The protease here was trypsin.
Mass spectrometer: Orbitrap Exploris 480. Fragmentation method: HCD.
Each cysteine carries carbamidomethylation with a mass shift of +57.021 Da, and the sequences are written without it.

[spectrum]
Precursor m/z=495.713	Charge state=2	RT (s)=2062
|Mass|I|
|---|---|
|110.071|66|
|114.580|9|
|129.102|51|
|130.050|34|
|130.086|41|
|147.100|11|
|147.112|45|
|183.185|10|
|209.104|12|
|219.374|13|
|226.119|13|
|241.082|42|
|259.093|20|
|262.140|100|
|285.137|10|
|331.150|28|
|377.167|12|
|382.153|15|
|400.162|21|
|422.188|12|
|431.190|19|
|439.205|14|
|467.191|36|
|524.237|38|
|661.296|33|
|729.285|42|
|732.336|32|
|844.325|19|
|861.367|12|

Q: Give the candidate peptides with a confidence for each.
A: [Acetyl]-SEAHFDDK, probability 99%

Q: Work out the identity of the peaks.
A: 147.112: y1, 262.140: y2, 377.167: y3, 524.237: y4, 661.296: y5, 331.150: y5(2+), 732.336: y6, 861.367: y7, 431.190: y7(2+), 130.050: b1, 259.093: b2, 467.191: b4, 729.285: b6, 844.325: b7, 129.102: y1-18, 130.086: y1-17, 422.188: y7-18(2+), 241.082: b2-18, 209.104: int(AH), 285.137: int(HF), 400.162: int(HFD), 110.071: H immonium

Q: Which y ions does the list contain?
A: y1, y2, y3, y4, y5, y6 and y7.

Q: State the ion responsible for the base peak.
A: The annotation at m/z 262.140 is y2, which stands for the last 2 residues (DK), charge 1+.

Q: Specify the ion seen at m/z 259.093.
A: Identity of m/z 259.093: b2 - the first 2 residues (SE), charge 1+.

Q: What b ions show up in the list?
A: b1, b2, b4, b6 and b7.